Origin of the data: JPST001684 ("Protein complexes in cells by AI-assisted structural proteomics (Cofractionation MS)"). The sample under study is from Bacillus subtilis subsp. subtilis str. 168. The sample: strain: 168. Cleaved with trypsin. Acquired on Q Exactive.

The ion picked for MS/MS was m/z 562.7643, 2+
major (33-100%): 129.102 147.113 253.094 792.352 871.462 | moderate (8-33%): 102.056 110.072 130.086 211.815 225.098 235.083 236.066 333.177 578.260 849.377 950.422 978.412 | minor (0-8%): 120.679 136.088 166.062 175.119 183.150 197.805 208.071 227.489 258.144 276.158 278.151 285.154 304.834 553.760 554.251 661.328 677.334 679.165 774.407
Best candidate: RYEEVDGQ(+0.98)K (0.99)
Modifications: deamidation on Q8; Elemental formula: C47H73N13O19; Calculated monoisotopic mass: 1123.5146 Da; Mass error: -0.5 ppm; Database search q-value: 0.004; Source protein: DNA-directed RNA polymerase subunit beta (rpoB, P37870)
Ions assigned: 102.056 (imm. E), 129.102 (y1-H2O), 130.086 (y1-NH3), 147.113 (y1), 258.144 (y2-H2O), 276.158 (y2), 333.177 (y3), 553.760 (parent-H2O^2), 554.251 (parent-NH3^2), 578.260 (b4), 677.334 (b5), 792.352 (b6), 849.377 (b7), 950.422 (y8-H2O), 978.412 (b8)